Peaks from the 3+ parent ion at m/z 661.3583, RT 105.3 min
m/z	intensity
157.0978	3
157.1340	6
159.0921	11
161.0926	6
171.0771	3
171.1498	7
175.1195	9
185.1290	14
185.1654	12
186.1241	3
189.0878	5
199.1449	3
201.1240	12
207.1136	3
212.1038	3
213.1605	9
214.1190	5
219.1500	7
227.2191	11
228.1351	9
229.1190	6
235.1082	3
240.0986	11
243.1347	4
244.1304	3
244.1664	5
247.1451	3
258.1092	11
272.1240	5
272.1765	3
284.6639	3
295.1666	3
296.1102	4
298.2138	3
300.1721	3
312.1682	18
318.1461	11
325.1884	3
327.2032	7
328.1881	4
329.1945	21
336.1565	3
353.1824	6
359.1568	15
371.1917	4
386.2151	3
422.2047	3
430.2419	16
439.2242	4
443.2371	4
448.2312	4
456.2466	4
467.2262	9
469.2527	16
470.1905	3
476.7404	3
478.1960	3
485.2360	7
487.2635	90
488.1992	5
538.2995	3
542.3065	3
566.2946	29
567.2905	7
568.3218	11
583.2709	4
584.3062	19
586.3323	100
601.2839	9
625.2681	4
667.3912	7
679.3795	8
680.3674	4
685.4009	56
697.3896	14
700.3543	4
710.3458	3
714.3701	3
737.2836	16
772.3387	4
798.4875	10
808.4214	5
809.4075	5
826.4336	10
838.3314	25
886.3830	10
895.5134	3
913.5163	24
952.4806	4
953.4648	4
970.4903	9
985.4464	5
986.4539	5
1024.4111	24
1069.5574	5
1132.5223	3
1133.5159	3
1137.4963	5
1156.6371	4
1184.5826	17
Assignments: 586.3323 = y(6), 487.2635 = y(5), 685.4009 = y(7), 566.2946 = b(5)-H2O, 913.5163 = y(9), 329.1945 = y(3), 584.3062 = b(5), 312.1682 = y(3)-NH3, 1184.5826 = b(11), 469.2527 = y(5)-H2O, 430.2419 = y(4), 359.1568 = internal SGVD, 697.3896 = b(6), 185.1654 = internal VL-CO, 201.1240 = internal DI-CO, 240.0986 = b(2)-H2O, 568.3218 = y(6)-H2O, 258.1092 = b(2), 798.4875 = y(8), 826.4336 = b(7), 467.2262 = b(4)-H2O, 213.1605 = internal VL, 228.1351 = internal LN, 970.4903 = b(9), 175.1195 = y(1), 679.3795 = b(6)-H2O, 667.3912 = y(7)-H2O, 171.1498 = internal VV-CO, 327.2032 = internal LNV, 485.2360 = b(4), 229.1190 = internal DI, 353.1824 = b(3)-H2O, 272.1240 = internal GVD, 809.4075 = b(7)-NH3, 214.1190 = internal NV, 1069.5574 = b(10), 808.4214 = b(7)-H2O, 1156.6371 = y(12), 243.1347 = internal LE, 680.3674 = b(6)-NH3, 371.1917 = b(3), 456.2466 = internal NVLE, 328.1881 = internal VDI, 952.4806 = b(9)-H2O, 953.4648 = b(9)-NH3, 284.6639 = y(6)-H2O 2+, 186.1241 = internal NV-CO, 157.0978 = internal GV, 199.1449 = internal VV, 244.1304 = internal SGV, 207.1136 = y(4)-NH3 2+
Call: EQLNVLESGVDIVVGTPGR
Confidence: very high, 99%
PTMs: none; Calculated mass: 1981.0480 Da; Mass error: +2.5 ppm; Share of listed intensity explained: 70%; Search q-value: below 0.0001; From protein: ATP-dependent RNA helicase (ddx1, F1R2L8); Position in protein: 331-349; Organism: Danio rerio; Neutral mass: 1981.053 Da

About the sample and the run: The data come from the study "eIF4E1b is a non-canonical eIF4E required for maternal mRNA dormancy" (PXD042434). Taxon: Danio rerio. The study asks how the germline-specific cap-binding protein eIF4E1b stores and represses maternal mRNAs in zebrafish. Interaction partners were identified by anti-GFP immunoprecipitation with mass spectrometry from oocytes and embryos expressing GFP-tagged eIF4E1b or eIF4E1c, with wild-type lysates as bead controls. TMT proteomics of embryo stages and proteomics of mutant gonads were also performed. Digestion enzyme: trypsin. The peptide ions were fragmented by HCD.